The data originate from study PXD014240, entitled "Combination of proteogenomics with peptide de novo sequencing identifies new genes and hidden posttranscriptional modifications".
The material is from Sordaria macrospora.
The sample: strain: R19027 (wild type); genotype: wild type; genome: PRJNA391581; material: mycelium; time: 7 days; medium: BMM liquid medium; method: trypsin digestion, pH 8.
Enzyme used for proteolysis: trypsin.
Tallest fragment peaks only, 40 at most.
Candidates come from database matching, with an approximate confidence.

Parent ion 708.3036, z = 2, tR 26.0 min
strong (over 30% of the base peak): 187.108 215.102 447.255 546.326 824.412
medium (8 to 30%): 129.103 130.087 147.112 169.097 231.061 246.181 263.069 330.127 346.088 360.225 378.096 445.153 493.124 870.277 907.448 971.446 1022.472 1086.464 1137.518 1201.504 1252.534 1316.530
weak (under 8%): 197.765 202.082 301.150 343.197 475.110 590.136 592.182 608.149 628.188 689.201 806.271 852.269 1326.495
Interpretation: VDDDM(ox)DYVSNVK
Chance of being right: 99%
Monoisotopic mass: 1414.5922 Da
Share of listed intensity explained: 89%
Backbone bonds with an ion: 10 of 11
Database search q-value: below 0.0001
From protein: dynamin GTPase (SMACR_08468, A0A8S8ZH50)
Location: 683-694
Measured neutral mass: 1414.593 Da
Residues whose order the peaks leave open: D6-Y7
Peak identities:
- 129.103: y(1)-H2O
- 130.087: y(1)-NH3
- 147.112: y(1)
- 187.108: a(2)
- 202.082: internal SN
- 215.102: b(2)
- 231.061: internal DD
- 246.181: y(2)
- 263.069: internal DM(ox)
- 301.150: internal VSN
- 330.127: b(3)
- 343.197: y(3)-NH3
- 346.088: internal DDD
- 360.225: y(3)
- 378.096: internal DDM(ox)
- 445.153: b(4)
- 447.255: y(4)
- 493.124: internal DDDM(ox)
- 546.326: y(5)
- 592.182: b(5)
- 689.201: b(6)-H2O
- 824.412: y(7)
- 852.269: b(7)-H2O
- 870.277: b(7)
- 907.448: y(8)-CH4SO
- 971.446: y(8)
- 1022.472: y(9)-CH4SO
- 1086.464: y(9)
- 1201.504: y(10)
- 1252.534: y(11)-CH4SO
- 1316.530: y(11)